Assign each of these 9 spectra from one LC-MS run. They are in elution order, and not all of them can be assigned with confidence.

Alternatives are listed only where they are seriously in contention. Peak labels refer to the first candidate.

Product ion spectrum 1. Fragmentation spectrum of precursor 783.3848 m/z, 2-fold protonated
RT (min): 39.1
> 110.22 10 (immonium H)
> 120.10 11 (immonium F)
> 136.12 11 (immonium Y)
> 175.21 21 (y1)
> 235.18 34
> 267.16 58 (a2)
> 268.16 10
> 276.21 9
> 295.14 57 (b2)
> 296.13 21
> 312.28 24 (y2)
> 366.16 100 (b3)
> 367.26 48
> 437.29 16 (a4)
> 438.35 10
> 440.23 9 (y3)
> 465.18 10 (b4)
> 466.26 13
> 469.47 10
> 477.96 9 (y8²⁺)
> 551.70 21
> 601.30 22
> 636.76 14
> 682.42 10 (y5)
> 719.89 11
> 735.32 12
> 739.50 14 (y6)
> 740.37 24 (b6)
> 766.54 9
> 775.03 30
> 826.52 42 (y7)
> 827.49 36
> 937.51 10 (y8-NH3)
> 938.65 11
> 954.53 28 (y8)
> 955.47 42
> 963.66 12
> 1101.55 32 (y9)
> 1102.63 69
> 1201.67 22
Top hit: MYAVFQSGGK(cam)QHR, favoured, 70%

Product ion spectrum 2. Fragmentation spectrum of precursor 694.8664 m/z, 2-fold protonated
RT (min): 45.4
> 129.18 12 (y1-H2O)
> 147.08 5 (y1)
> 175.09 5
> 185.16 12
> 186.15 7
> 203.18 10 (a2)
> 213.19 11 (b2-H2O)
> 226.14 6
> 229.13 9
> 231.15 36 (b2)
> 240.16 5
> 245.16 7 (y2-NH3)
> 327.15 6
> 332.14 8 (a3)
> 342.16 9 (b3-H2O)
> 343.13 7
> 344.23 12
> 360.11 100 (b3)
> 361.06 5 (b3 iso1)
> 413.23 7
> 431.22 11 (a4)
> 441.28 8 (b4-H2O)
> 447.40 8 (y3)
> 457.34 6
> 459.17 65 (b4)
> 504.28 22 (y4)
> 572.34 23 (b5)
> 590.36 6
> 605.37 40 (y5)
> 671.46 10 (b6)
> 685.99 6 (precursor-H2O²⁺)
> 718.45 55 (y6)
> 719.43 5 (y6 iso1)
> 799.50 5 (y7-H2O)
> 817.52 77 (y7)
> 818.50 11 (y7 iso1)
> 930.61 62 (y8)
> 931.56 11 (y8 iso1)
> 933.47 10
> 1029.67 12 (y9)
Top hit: DDEVIVLTGK(cam)DK, favoured, 70%

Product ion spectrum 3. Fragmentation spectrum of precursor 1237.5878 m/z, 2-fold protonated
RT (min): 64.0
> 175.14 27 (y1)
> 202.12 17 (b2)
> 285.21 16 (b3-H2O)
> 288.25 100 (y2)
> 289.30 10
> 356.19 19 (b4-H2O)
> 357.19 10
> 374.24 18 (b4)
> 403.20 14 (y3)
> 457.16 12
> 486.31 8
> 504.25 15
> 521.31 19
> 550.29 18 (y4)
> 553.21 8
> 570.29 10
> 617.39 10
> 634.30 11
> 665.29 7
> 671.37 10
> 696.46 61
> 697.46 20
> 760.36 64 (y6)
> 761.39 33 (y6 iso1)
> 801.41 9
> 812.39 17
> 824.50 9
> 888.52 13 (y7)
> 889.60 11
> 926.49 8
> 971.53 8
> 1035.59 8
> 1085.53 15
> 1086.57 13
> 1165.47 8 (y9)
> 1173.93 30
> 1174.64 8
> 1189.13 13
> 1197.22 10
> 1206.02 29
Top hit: NSTAMLTTFNEVNM(diox)KPIM(ox)DLR, favoured, 70%; or NSTAM(diox)LTTFNEVNMKPIM(ox)DLR, outside chance, 10%; or NSTAM(ox)LTTFNEVNM(diox)KPIMDLR, outside chance, 5%
Localization is not certain.

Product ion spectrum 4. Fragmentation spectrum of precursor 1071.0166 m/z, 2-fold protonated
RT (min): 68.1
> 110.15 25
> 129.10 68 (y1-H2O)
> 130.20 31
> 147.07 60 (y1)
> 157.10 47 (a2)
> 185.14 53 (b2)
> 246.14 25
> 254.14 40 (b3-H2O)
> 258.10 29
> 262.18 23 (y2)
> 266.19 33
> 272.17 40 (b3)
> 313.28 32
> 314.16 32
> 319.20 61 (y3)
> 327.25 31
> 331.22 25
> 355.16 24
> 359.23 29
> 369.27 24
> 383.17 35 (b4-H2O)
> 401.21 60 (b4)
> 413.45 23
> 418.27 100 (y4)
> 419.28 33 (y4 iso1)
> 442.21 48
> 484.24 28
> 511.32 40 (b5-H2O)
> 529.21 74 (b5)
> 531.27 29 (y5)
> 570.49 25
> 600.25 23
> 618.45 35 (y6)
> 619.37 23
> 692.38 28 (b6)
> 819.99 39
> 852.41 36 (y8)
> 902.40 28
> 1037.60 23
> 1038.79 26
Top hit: SPSEQYGVQQALSM(ox)SLVGDK via the M+1 peak, secure, 99%
Bond coverage: 12 of 19

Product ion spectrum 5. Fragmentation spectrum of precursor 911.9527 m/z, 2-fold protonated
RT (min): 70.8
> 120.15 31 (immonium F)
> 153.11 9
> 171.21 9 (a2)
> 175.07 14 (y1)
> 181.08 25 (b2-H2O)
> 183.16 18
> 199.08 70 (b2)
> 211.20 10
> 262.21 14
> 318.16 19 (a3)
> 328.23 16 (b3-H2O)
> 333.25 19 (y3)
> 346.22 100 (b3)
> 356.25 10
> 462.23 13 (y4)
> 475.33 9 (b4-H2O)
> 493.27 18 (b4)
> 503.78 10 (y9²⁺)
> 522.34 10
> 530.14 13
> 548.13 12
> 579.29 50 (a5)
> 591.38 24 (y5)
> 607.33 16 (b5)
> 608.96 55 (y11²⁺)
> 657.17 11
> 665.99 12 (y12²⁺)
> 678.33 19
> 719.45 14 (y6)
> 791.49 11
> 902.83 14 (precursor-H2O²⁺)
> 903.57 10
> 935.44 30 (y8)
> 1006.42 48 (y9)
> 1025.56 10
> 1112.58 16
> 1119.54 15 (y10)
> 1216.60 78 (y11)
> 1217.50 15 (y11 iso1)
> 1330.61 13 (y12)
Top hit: (ac)-VGFFNPIASEKEEGTR, probable, 90%
Bond coverage: 12 of 15

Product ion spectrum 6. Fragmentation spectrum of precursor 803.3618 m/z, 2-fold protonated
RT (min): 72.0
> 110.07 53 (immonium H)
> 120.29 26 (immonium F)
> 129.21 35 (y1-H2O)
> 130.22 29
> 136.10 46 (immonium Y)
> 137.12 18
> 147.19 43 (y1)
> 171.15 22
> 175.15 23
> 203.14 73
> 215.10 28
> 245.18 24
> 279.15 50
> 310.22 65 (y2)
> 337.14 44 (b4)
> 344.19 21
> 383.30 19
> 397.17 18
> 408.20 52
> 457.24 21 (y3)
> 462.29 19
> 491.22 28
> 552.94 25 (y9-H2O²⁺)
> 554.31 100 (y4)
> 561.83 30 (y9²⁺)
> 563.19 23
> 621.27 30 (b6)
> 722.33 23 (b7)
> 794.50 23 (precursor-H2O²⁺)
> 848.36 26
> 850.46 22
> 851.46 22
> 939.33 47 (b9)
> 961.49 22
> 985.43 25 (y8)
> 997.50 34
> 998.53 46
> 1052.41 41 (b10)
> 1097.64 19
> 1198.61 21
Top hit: GGEAFHTGC(cam)IPFYK with a sodium ion in place of a proton (+21.982 Da); the site is not settled, probable, 90%

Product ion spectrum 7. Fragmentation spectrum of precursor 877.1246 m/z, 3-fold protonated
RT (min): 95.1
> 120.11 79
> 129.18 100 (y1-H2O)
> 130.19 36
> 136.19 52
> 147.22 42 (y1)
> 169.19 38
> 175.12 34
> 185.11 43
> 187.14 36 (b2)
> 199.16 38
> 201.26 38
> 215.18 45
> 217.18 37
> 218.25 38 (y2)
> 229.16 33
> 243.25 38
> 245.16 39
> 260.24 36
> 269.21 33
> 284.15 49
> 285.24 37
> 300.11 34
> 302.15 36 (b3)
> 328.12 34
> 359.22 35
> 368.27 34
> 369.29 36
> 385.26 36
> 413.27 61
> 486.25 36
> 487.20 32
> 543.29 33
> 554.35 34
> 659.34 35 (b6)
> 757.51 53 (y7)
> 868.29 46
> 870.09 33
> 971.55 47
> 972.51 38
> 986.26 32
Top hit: EGDELDITGNLTLN(deam)GVTKPVTLEAK via the M+1 peak, favoured, 70%; or EGDELDITGN(deam)LTLNGVTKPVTLEAK via the M+1 peak, outside chance, 20%

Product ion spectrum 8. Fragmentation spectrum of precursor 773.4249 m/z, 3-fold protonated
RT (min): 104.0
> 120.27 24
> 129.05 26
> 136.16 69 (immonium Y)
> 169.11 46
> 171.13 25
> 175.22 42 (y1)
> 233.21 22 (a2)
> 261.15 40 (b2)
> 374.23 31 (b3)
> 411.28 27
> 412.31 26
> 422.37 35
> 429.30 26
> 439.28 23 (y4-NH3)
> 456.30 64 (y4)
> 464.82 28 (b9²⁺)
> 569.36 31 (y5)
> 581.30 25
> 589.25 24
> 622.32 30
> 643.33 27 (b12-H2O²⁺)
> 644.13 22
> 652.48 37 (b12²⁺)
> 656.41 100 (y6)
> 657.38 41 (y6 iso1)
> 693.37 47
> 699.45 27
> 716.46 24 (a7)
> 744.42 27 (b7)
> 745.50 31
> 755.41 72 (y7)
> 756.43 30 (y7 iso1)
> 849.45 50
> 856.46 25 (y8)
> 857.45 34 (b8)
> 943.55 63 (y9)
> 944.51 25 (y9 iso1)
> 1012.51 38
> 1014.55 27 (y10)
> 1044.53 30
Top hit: YPLSLAVIAC(cam)NTASTVSLPALR via the M+1 peak, secure, 99%
Bond coverage: 13 of 21

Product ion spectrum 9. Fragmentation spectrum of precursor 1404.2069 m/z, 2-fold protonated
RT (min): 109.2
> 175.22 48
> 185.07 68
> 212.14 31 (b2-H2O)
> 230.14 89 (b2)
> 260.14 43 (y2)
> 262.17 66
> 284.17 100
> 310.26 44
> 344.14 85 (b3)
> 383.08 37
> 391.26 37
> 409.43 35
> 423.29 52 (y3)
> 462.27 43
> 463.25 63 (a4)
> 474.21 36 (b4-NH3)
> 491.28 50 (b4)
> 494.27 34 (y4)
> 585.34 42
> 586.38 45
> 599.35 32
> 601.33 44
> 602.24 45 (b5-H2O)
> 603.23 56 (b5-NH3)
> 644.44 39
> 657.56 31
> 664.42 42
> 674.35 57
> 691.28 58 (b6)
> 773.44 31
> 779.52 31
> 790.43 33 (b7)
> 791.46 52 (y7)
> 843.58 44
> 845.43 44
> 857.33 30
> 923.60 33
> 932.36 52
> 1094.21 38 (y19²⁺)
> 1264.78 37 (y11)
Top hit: TQNFEAVAQYQFDFGLRPSIAYLK via the M+1 peak, outside chance, 30%; or TQNFEAVAQYQ(deam)FDFGLRPSIAYLK, outside chance, 30%; or TQNFEAVAQ(deam)YQFDFGLRPSIAYLK, outside chance, 25%

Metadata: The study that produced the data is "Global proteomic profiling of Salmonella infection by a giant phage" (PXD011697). Cells pelleted, boiled in SDS buffer, separated on 12% SDS-PAGE, each lane cut into six slices, reduced (TCEP), alkylated (iodoacetamide), trypsin digested in gel; HPLC-ESI-MS/MS on Orbitrap Fusion Lumos. Experimental condition: organism: Salmonella enterica serovar Typhimurium; material: cells; medium: M9CA medium with glucose. Proteins were subjected to digestion with trypsin. The mass spectrometer used for acquisition was Orbitrap Fusion Lumos. Low-resolution MS/MS; allow 0.5 m/z on fragment masses.